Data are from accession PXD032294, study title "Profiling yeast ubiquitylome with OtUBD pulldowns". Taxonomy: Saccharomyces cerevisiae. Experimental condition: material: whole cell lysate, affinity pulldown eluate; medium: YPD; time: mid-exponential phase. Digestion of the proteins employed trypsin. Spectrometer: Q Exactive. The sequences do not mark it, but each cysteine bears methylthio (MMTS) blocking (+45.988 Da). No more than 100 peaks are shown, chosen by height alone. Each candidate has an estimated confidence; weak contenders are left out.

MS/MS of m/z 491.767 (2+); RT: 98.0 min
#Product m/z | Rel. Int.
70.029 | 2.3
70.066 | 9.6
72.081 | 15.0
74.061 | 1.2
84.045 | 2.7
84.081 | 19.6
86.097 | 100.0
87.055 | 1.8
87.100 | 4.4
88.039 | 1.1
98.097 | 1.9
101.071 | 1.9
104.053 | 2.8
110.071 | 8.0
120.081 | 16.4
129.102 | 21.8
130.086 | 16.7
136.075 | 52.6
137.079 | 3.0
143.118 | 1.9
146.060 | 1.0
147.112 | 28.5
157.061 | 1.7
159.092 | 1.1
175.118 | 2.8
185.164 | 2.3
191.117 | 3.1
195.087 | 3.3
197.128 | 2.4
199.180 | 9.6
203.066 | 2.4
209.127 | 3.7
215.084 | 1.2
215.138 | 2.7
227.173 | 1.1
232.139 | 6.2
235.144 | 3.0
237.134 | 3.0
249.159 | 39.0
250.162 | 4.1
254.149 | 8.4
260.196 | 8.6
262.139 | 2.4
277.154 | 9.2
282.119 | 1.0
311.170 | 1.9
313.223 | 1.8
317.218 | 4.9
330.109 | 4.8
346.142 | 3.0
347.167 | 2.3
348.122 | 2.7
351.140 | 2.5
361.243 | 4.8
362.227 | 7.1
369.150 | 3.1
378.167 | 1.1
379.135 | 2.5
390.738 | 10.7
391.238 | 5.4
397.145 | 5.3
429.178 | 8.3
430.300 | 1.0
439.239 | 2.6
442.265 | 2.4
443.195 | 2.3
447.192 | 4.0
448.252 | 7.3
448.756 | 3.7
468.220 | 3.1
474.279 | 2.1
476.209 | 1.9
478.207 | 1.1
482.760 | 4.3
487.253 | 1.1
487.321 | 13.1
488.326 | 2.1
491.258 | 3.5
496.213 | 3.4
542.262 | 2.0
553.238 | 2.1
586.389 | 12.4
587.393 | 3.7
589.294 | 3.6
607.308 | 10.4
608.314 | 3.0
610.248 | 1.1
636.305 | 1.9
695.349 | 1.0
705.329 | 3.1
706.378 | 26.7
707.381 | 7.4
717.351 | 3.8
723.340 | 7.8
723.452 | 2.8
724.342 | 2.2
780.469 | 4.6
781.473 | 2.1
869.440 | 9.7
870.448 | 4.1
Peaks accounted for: {"86.10": "imm(L/I)", "136.08": "imm(Y)", "249.16": "a(2)", "147.11": "y(1)", "706.38": "y(6)", "129.10": "y(1)-H2O", "84.08": "imm(K-NH3)", "130.09": "y(1)-NH3", "72.08": "imm(V)", "607.31": "y(5)", "869.44": "y(7)", "277.15": "b(2)", "260.20": "y(2)", "723.34": "b(6)", "707.38": "y(6) isotope", "330.11": "internal DMT-H2O", "361.24": "y(3)", "87.10": "imm(L/I) isotope", "482.76": "prec-H2O++", "870.45": "y(7) isotope", "250.16": "a(2) isotope", "447.19": "internal VDMT", "589.29": "y(5)-H2O", "705.33": "b(6)-H2O", "608.31": "y(5) isotope", "346.14": "internal VDM", "137.08": "imm(Y) isotope", "104.05": "imm(M)", "348.12": "internal DMT", "215.14": "internal TI", "197.13": "internal TI-H2O", "724.34": "b(6) isotope", "74.06": "imm(T)", "88.04": "imm(D)", "378.17": "internal YVD"}
Best hit: LYVDMTIK - 99%
Chemical formula: C45H75N9O13S | Theoretical neutral mass: 981.5205 Da | Matched intensity: 64% | Source protein: Pentafunctional AROM polypeptide (ARO1, P08566) | Order not shown by the fragments: D4-M5